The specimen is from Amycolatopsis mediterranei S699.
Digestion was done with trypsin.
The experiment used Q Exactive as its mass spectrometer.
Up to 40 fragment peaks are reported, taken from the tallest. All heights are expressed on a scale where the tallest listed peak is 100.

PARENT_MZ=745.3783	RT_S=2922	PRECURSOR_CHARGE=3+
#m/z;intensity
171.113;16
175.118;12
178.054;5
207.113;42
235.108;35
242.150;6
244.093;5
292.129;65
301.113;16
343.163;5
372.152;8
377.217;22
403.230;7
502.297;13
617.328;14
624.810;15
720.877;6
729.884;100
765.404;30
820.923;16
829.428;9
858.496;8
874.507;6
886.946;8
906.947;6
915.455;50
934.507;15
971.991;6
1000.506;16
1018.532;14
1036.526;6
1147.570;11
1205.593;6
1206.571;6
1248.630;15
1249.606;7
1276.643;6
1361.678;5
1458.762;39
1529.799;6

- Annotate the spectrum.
  * 175.118 = y1 +R
* 403.230 = y3 +VE
* 502.297 = y4 +V
* 617.328 = y5 +D
* 858.496 = y7 +LK
* 1018.532 = y8 +C[+57.0215]
* 1147.570 = y9 +E
* 1248.630 = y10 +T
* 624.810 = y10++
* 1458.762 = y12 +PL
* 729.884 = y12++
* 1529.799 = y13 +A
* 765.404 = y13++
* 829.428 = y14++ +Q
* 886.946 = y15++ +D
* 915.455 = y16++ +G
* 971.991 = y17++ +L
* 1000.506 = y18++ +G
* 235.108 = b2 +YA
* 292.129 = b3 +G
* 720.877 = y12-H2O++
* 820.923 = y14-NH3++
* 906.947 = y16-NH3++
* 207.113 = a2
* 171.113 = GL internal
* 242.150 = AGL internal
* 244.093 = DQ internal
* 301.113 = GDQ internal
* 343.163 = GLGD internal
* 372.152 = GDQA internal

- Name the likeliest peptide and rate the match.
  YAGLGDQAPLTEC[+57.0215]LKDVVER 0.99

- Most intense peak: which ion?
  The ion observed at m/z 729.884 is y12++. It represents the last 12 residues (PLTECLKDVVER), charge 2+.